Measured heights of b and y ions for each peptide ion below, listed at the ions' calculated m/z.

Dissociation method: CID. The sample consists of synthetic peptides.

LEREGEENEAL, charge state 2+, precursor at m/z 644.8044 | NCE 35
(203.1390,0.04) = y2+
(243.1339,0.03) = b2+
(332.1816,0.01) = y3+
(357.6745,0.01) = b6++
(399.2350,0.07) = b3+
(422.1958,0.01) = b7++
(446.2245,0.02) = y4+
(479.2173,0.04) = b8++
(528.2776,0.03) = b4+
(543.7385,0.35) = b9++
(575.2672,0.02) = y5+
(579.2571,1.00) = b10++
(585.2991,0.02) = b5+
(588.2624,0.04) = y10++
(704.3098,0.01) = y6+
(714.3417,0.10) = b6+
(761.3312,0.02) = y7+
(843.3843,0.12) = b7+
(890.3738,0.03) = y8+
(957.4272,0.07) = b8+
(1046.4749,0.06) = y9+
(1086.4698,0.20) = b9+
(1157.5070,0.04) = b10+
(1175.5175,0.01) = y10+

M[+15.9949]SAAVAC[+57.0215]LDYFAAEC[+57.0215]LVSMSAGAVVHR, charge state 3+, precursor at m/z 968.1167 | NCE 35
(291.1795,0.01) = y5++
(306.1118,0.01) = b3+
(312.1779,0.02) = y2+
(355.2088,0.01) = y7++
(377.1489,0.03) = b4+
(398.7249,0.01) = y8++
(411.2463,0.02) = y3+
(464.2451,0.01) = y9++
(476.2173,0.05) = b5+
(507.7611,0.01) = y10++
(510.3147,0.01) = y4+
(547.2545,0.02) = b6+
(557.2953,0.01) = y11++
(581.3518,0.01) = y5+
(638.3733,0.02) = y6+
(693.8527,0.01) = y13++
(707.2851,0.02) = b7+
(709.4104,0.03) = y7+
(758.3740,0.03) = y14++
(793.8925,0.04) = y15++
(796.4424,0.05) = y8+
(820.3692,0.04) = b8+
(829.4111,0.07) = y16++
(902.9453,0.07) = y17++
(927.4829,0.03) = y9+
(984.4769,0.03) = y18++
(1014.5150,0.02) = y10+
(1041.9904,0.13) = y19++
(1098.4595,0.10) = b10+
(1098.5325,0.10) = y20++
(1113.5834,0.02) = y11+
(1178.5477,0.42) = y21++
(1214.0663,1.00) = y22++
(1226.6674,0.04) = y12+
(1299.1191,0.32) = y24++
(1316.5649,0.03) = b12+
(1334.6377,0.13) = y25++
(1364.6155,0.02) = b26++
(1378.1537,0.03) = y26++
(1387.6021,0.02) = b13+
(1515.7406,0.04) = y14+
(1586.7777,0.01) = y15+

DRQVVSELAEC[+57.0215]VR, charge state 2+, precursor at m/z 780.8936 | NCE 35
(272.1353,0.02) = b2+
(274.1874,0.01) = y2+
(343.1850,0.01) = b6++
(374.1945,0.01) = y6++
(400.1939,0.01) = b3+
(434.2180,0.06) = y3+
(464.2484,0.01) = b8++
(482.2318,0.03) = y8++
(499.2623,0.01) = b4+
(563.2606,0.04) = y4+
(564.2882,0.02) = b10++
(581.3002,0.02) = y10++
(598.3307,0.03) = b5+
(634.2977,0.04) = y5+
(644.3035,0.02) = b11++
(645.3295,0.03) = y11++
(685.3628,0.03) = b6+
(693.8377,0.02) = b12++
(723.3801,1.00) = y12++
(747.3818,0.11) = y6+
(814.4053,0.06) = b7+
(876.4244,0.04) = y7+
(927.4894,0.05) = b8+
(963.4564,0.11) = y8+
(998.5266,0.03) = b9+
(1062.5248,0.10) = y9+
(1127.5691,0.09) = b10+
(1161.5933,0.05) = y10+
(1287.5997,0.01) = b11+
(1289.6519,0.06) = y11+
(1386.6682,0.08) = b12+
(1445.7529,0.01) = y12+

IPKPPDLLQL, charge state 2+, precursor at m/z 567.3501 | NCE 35
(211.1441,0.05) = b2+
(260.1605,0.08) = y2+
(267.1759,0.01) = b5++
(324.6894,0.01) = b6++
(339.2391,0.09) = b3+
(373.2445,0.03) = y3+
(381.2314,0.01) = b7++
(436.2918,0.05) = b4+
(437.7735,0.04) = b8++
(462.2816,0.01) = y8++
(486.3286,0.04) = y4+
(501.8028,1.00) = b9++
(510.8080,0.91) = y9++
(533.3446,0.01) = b5+
(601.3555,0.01) = y5+
(648.3715,0.07) = b6+
(698.4083,0.01) = y6+
(761.4556,0.09) = b7+
(795.4611,0.23) = y7+
(874.5397,0.31) = b8+
(923.5560,0.12) = y8+
(1002.5983,0.05) = b9+
(1020.6088,0.08) = y9+

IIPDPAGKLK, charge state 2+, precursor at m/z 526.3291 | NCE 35
(227.1754,0.08) = b2+
(258.6788,0.01) = y5++
(260.1969,0.01) = y2+
(307.2052,0.02) = y6++
(324.2282,0.01) = b3+
(364.7187,0.01) = y7++
(388.2918,0.01) = y3+
(413.2451,1.00) = y8++
(439.2551,0.01) = b4+
(445.3133,0.01) = y4+
(453.2764,0.01) = b9++
(469.7871,0.02) = y9++
(516.3504,0.01) = y5+
(536.3079,0.01) = b5+
(607.3450,0.01) = b6+
(613.4032,0.17) = y6+
(664.3665,0.01) = b7+
(728.4301,0.01) = y7+
(792.4614,0.01) = b8+
(825.4828,0.41) = y8+
(905.5455,0.01) = b9+
(938.5670,0.01) = y9+

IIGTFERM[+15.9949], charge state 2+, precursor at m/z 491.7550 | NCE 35
(166.0532,0.03) = y1+
(227.1754,0.26) = b2+
(284.1969,0.03) = b3+
(299.6363,0.01) = y4++
(322.1544,0.03) = y2+
(350.1602,0.01) = y5++
(378.6709,0.02) = y6++
(385.2445,0.05) = b4+
(409.2320,0.01) = b7++
(435.2129,0.07) = y7++
(451.1969,0.07) = y3+
(532.3130,0.02) = b5+
(598.2654,0.15) = y4+
(661.3555,0.01) = b6+
(699.3130,0.05) = y5+
(756.3345,1.00) = y6+
(817.4567,0.04) = b7+
(869.4186,0.03) = y7+

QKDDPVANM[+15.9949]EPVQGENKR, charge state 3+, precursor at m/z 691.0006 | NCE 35
(209.1321,0.01) = y3++
(244.1110,0.01) = b4++
(257.1608,0.01) = b2+
(273.6534,0.01) = y4++
(292.6374,0.01) = b5++
(302.1641,0.01) = y5++
(303.2139,0.01) = y2+
(342.1716,0.01) = b6++
(366.1934,0.01) = y6++
(372.1878,0.01) = b3+
(377.6901,0.01) = b7++
(415.7276,0.01) = y7++
(417.2568,0.02) = y3+
(464.2540,0.10) = y8++
(487.2147,0.01) = b4+
(528.7753,0.03) = y9++
(546.2994,0.01) = y4+
(572.7506,0.01) = b10++
(584.2675,0.01) = b5+
(602.2930,0.03) = y10++
(603.3209,0.06) = y5+
(621.2770,0.01) = b11++
(659.3145,0.12) = y11++
(670.8112,0.02) = b12++
(694.8330,0.04) = y12++
(731.3795,0.06) = y6+
(734.8405,0.01) = b13++
(744.3672,0.02) = y13++
(754.3730,0.01) = b7+
(763.3512,0.01) = b14++
(792.8936,1.00) = y14++
(830.4479,0.01) = y7+
(850.4070,0.11) = y15++
(868.4159,0.01) = b8+
(907.9205,0.18) = y16++
(927.5007,0.09) = y8+
(971.9680,0.01) = y17++
(1015.4513,0.01) = b9+
(1056.5432,0.01) = y9+
(1144.4939,0.01) = b10+
(1203.5786,0.01) = y10+
(1317.6216,0.01) = y11+
(1388.6587,0.01) = y12+